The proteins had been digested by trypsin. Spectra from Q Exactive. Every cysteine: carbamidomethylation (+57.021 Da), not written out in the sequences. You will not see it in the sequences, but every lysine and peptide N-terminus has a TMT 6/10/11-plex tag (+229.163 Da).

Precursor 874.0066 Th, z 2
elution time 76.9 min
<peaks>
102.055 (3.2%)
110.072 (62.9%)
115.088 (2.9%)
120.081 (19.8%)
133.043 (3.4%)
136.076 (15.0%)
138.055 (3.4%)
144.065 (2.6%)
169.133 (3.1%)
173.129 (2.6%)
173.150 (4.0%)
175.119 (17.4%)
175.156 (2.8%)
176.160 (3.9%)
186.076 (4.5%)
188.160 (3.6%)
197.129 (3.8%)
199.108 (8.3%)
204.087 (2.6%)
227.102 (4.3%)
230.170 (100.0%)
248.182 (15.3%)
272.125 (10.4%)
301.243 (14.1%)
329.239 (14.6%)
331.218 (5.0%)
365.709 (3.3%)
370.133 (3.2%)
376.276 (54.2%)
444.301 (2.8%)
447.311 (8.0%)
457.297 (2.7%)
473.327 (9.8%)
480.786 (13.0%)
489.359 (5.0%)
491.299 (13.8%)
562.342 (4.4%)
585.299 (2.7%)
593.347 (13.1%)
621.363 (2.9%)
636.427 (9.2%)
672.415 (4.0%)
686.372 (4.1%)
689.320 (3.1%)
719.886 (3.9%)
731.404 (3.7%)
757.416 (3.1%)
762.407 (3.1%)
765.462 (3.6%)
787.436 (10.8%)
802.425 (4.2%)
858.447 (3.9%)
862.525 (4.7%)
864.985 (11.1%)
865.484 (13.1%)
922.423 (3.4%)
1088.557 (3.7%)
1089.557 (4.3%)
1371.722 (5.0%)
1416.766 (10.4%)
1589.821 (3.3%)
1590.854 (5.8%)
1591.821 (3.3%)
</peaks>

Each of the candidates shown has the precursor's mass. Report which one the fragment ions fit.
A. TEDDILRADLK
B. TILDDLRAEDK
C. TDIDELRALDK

The answer is TILDDLRAEDK, option B.

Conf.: 0.95
What each peak is:
- 230.170: cleaved tag
- 376.276: y1
- 491.299: y2
- 865.484: p-NH3 2+
- 480.786: y6 2+
- 864.985: p-H2O 2+
- 787.436: b5
- 1416.766: y10
- 1371.722: b10
- 331.218: b1
- 686.372: b10 2+
- 672.415: b4
- 102.055: E immonium
- 444.301: b2